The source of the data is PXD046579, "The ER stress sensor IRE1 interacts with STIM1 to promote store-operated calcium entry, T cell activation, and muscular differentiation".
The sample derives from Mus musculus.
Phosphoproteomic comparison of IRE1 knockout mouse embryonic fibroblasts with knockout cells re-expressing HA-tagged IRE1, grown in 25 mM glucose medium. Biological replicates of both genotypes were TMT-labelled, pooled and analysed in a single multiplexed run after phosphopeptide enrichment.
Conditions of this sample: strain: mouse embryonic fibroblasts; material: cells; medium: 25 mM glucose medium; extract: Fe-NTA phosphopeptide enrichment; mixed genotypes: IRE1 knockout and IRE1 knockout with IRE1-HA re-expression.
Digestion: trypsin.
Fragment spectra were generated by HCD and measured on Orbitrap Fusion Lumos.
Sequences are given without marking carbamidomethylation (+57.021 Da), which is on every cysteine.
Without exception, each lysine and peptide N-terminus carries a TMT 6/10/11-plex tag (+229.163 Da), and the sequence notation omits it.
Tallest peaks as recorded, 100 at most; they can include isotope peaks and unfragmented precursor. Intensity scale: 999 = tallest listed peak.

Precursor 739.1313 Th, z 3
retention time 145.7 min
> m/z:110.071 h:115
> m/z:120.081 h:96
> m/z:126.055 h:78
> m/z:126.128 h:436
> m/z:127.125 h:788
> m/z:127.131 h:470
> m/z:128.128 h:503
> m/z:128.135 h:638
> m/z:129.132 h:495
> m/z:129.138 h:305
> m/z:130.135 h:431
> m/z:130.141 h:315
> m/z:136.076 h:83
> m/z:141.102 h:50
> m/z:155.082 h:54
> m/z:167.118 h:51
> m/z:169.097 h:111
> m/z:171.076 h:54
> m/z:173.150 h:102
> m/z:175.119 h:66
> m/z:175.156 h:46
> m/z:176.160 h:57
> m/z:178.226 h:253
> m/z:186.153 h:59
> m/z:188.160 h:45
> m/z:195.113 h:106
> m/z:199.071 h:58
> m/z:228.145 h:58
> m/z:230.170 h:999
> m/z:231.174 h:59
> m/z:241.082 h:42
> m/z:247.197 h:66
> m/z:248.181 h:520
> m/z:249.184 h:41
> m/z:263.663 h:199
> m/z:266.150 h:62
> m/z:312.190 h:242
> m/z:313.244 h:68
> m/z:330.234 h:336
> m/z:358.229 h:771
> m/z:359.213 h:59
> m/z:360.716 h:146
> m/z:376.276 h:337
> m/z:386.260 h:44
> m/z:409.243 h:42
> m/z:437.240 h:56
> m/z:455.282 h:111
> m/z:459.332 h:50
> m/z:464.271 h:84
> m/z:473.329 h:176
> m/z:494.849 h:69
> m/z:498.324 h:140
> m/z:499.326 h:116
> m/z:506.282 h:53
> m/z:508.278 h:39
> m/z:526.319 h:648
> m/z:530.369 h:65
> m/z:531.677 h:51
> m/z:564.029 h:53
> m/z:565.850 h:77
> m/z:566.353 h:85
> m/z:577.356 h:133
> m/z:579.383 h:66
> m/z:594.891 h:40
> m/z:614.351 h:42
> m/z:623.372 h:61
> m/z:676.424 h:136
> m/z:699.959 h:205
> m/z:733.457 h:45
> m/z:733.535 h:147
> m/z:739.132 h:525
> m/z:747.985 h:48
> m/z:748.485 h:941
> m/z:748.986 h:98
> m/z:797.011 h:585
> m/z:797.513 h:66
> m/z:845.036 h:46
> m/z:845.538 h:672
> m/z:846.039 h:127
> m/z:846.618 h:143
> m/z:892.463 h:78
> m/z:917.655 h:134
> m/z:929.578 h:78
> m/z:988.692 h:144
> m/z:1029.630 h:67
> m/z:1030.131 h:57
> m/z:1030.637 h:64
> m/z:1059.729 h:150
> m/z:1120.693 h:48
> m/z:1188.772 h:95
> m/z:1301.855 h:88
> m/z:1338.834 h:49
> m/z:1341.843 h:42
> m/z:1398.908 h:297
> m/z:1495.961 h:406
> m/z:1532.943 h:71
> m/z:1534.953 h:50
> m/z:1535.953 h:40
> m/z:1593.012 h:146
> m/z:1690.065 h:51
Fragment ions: y_1 = 376.276, y_2 = 733.535, y_3 = 846.618, y_4 = 917.655, y_4++ = 459.332, y_5 = 988.692, y_5++ = 494.849, y_6 = 1059.729, y_6++ = 530.369, y_7 = 1188.772, y_7++ = 594.891, y_8 = 1301.855, y_9 = 1398.908, y_9++ = 699.959, y_10 = 1495.961, y_10++ = 748.485, y_11 = 1593.012, y_11++ = 797.011, y_12 = 1690.065, y_12++ = 845.538, y_12+++ = 564.029, y_14++ = 929.578, b_1 = 358.229, b_2 = 455.282, b_3 = 526.319, b_4 = 623.372, a_1 = 330.234, a_3 = 498.324, precursor-NH3+++ = 733.457, precursor+++ = 739.132, PA-CO internal = 141.102, PP-CO internal = 167.118, PA internal = 169.097, PP internal = 195.113, PAP internal = 266.150, PPLE internal = 437.240, PPLEA internal = 508.278, tag ion = 230.170, reporter ion = 126.128, reporter ion = 127.125, reporter ion = 127.131, reporter ion = 128.128, reporter ion = 128.135, reporter ion = 129.132, reporter ion = 129.138, reporter ion = 130.135, reporter ion = 130.141, tag ion M+1 = 231.174, y_10++ M+1 = 748.986, y_11++ M+1 = 797.513, y_12++ M+1 = 846.039
Potential peptides:
- QPAPPPPLEAAALKK (confidence 0.99)
Mods: only the fixed ones
Chemical formula: C95[13C]12H178N21[15N]3O25
Calculated mass: 2214.3709 Da
Precursor mass error: +0.5 ppm
Share of listed intensity explained: 76%
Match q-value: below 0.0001
Organism: Mus musculus
Observed mass: 2214.372 Da
Stretches of unproven order: none